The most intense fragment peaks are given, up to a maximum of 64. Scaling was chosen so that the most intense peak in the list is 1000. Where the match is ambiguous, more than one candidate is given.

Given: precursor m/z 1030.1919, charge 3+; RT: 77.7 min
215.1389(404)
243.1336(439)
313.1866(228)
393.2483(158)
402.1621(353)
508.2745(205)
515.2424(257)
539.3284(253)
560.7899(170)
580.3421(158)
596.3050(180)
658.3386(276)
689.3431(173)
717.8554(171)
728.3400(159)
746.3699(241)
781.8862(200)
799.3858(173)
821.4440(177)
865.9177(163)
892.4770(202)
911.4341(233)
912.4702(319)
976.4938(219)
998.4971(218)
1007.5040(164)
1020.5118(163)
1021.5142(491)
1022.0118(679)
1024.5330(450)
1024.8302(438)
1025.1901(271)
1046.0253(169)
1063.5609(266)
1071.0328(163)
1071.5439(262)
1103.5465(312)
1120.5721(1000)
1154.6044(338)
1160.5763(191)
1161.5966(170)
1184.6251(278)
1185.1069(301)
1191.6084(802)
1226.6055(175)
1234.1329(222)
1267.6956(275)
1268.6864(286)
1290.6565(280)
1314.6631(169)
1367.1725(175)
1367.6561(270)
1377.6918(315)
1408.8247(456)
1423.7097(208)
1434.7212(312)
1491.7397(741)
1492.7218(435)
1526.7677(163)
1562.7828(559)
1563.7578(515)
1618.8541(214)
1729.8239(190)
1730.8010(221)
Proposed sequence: EILGDNKLDGVIC[Carbamidomethyl]VAGGWAGGNAANKDFVK, 99%
Mods: carbamidomethylation on C13
Chemical formula: C135H214N38O43S
Theoretical neutral mass: 3087.5448 Da
Precursor error: +2.9 ppm
Intensity explained: 48%
Cleavages seen: 17 of 29
Matched peaks:
1120.5721  y11
1191.6084  y12
1491.7397  y15
1562.7828  y16
243.1336  b2
215.1389  a2
1154.6044  b11
1377.6918  y13
1434.7212  y14
1103.5465  y22 2+
1267.6956  b12
1063.5609  y10
746.3699  y15 2+
911.4341  y18 2+
976.4938  b19-NH3 2+
998.4971  b9
1423.7097  y28 2+
508.2745  y4
892.4770  y8
781.8862  y16 2+
596.3050  y12 2+
821.4440  y7
1367.1725  y27 2+
689.3431  y13 2+
717.8554  y14 2+
560.7899  y11 2+
1046.0253  y21 2+
1526.7677  b14
393.2483  y3

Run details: In terms of species, the sample is from Nasonia vitripennis. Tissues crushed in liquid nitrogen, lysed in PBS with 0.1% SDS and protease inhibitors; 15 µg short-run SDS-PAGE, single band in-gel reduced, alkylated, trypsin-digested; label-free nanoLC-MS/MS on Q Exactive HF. The enzyme used for digestion was trypsin. Mass spectrometer: Q Exactive HF.